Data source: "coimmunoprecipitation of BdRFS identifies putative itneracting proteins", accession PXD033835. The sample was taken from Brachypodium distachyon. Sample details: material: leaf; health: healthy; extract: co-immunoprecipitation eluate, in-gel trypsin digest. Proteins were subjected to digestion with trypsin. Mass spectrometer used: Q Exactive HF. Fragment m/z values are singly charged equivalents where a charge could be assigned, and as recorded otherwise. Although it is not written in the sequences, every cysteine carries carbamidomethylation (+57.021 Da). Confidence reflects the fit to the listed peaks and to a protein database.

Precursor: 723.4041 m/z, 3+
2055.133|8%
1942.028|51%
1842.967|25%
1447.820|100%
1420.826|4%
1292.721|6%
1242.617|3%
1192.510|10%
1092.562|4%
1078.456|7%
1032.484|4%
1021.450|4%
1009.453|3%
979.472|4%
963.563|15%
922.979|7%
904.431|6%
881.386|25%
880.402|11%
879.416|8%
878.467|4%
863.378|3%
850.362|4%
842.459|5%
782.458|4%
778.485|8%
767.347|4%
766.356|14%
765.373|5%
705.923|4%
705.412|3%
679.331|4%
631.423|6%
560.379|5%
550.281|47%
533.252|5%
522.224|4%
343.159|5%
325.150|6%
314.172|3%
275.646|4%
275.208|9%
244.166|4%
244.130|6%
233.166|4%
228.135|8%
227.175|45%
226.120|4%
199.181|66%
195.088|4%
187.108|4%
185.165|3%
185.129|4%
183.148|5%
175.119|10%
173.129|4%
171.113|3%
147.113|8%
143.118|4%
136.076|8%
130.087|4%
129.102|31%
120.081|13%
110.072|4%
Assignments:
| m/z | ion |
|---|---|
| 147.113 | y1 +K |
| 275.208 | y2 +K |
| 560.379 | y5 +ATI |
| 631.423 | y6 +A |
| 778.485 | y7 +F |
| 963.563 | y9 +GQ |
| 1292.721 | y12 +SEI |
| 1420.826 | y13 +K |
| 878.467 | y16++ +GYD |
| 1842.967 | y17 +S |
| 1942.028 | y18 +V |
| 2055.133 | y19 +I |
| 227.175 | b2 +II |
| 1092.562 | b10 |
| 129.102 | y1-H2O |
| 130.087 | y1-NH3 |
| 199.181 | a2 |
| 143.118 | IG-CO internal |
| 171.113 | IG internal |
| 187.108 | VS internal |
| 244.130 | DK internal |
| 120.081 | imm(F) |
| 136.076 | imm(Y) |
Top hit: IIVSGYDKSEIGQFAATIKK [0.99]
Modified residues: none
Molecular formula: C99H162N24O30
Precursor error: +0.7 ppm
Share of listed intensity explained: 48%
Protein match: Large ribosomal subunit protein uL6c (LOC100831674, I1H5D5)
Residues the ladder does not order: G5-D7, S9-E10, G12-Q13, A16-I18